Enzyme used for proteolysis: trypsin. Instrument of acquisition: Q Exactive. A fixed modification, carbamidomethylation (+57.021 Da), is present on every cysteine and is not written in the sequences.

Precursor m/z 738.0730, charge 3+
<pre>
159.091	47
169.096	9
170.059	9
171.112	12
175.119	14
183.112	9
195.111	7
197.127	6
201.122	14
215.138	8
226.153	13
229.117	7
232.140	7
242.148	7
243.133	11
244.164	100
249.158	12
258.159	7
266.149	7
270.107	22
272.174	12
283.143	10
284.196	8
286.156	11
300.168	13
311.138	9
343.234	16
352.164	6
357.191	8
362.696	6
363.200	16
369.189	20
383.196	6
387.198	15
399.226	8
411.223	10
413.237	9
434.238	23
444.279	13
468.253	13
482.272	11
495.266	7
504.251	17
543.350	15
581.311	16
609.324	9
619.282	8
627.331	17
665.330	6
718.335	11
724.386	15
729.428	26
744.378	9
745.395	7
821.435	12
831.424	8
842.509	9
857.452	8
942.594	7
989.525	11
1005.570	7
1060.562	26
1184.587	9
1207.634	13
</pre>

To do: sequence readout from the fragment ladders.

At charge 3+, a precursor m/z of 738.0730 gives a neutral mass of 2211.197 Da.

The y series is read from the C-terminus and starts from water plus a proton (19.018):
y2 244.164: +225.146 = perhaps K + P (order unknown)
y3 343.234: +99.070 = V
y4 444.279: +101.045 = T
y5 543.350: +99.071 = V
y6 729.428: +186.078 = W
y7 842.509: +113.081 = L/I
y8 1005.570: +163.061 = Y
End of the y ladder to MH+: 1206.63 = a gap, not read here

The b series is read from the N-terminus and starts from a proton (1.007):
b2 171.112: +170.105 = perhaps A + V, or G + L/I (order unknown)
b3 284.196: +113.084 = L/I
b4 413.237: +129.041 = E
b6 627.331: +214.094 = perhaps D + V (order unknown)
b7 724.386: +97.055 = P
b8 821.435: +97.049 = P
b10 989.525: +168.090 = perhaps A + P (order unknown)
b11 1060.562: +71.037 = A
b12 1207.634: +147.072 = F

So far the sequence reads <170.105>LE<214.094>PP<168.090>AFYLWVTV<225.146>, with masses in place of the unread parts. L is written for L/I.

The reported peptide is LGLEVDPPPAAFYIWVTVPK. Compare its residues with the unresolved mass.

170.105 = LG (calculated 170.106)
214.094 = VD (calculated 214.095)
168.090 = PA (calculated 168.090)
225.146 = PK (calculated 225.148)
Whole peptide: calculated 2211.198 Da, measured 2211.197.

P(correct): 99%
Fragment ions: 159.091 imm(W) | 169.096 internal PA | 171.112 b2 | 183.112 internal VT-H2O | 195.111 internal PP | 197.127 internal VP | 201.122 internal VT | 215.138 internal LE-CO | 226.153 y2-H2O | 229.117 internal EV | 243.133 internal LE | 244.164 y2 | 258.159 internal WV-CO | 266.149 internal PPA | 272.174 y5 2+ | 283.143 internal FY-CO | 284.196 b3 | 286.156 internal WV | 300.168 internal IW | 311.138 internal FY | 343.234 y3 | 363.200 internal PPPA | 369.189 internal WVT-H2O | 387.198 internal WVT | 413.237 b4 | 434.238 internal PPPAA | 444.279 y4 | 543.350 y5 | 609.324 b6-H2O | 627.331 b6 | 724.386 b7 | 729.428 y6 | 821.435 b8 | 842.509 y7 | 989.525 b10 | 1005.570 y8 | 1060.562 b11 | 1207.634 b12